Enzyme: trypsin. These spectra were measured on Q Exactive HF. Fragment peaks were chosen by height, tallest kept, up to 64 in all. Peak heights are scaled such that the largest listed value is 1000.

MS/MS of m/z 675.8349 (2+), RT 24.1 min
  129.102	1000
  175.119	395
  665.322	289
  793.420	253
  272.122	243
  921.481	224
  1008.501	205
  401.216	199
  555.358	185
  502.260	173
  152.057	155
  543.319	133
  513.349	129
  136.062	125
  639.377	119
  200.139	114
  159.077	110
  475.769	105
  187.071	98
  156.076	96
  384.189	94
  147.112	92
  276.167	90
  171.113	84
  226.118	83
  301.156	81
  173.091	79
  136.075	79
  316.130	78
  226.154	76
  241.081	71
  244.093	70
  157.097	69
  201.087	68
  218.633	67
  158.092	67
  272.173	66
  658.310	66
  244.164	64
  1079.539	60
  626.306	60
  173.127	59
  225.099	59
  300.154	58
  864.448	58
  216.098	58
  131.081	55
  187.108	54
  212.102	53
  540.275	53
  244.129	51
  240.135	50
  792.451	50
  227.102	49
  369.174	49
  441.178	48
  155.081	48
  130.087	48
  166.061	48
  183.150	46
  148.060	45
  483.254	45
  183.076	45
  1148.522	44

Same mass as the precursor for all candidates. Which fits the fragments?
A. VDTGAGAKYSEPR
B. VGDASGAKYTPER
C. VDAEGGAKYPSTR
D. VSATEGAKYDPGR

B. In terms of matched b and y ions, the counts are 4 for A, 13 for B, 3 for C and 3 for D.

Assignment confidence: 0.99
Peak labels: a(2) at 129.102 | AS-28 internal at 131.081 | imm. Y at 136.075 | b(2) at 157.097 | y(1)-17 at 158.092 | AS internal at 159.077 | y(1) at 175.119 | DA internal at 187.071 | AK internal at 200.139 | ASG internal at 216.098 | PE internal at 227.102 | GDA internal at 244.093 | a(3) at 244.129 | b(3) at 272.122 | y(3)-17 at 384.189 | y(3) at 401.216 | y(4) at 502.260 | y(10)(2+) at 540.275 | y(12)(2+) at 626.306 | y(5) at 665.322 | y(6) at 793.420 | y(7) at 864.448 | y(8) at 921.481 | y(9) at 1008.501 | y(10) at 1079.539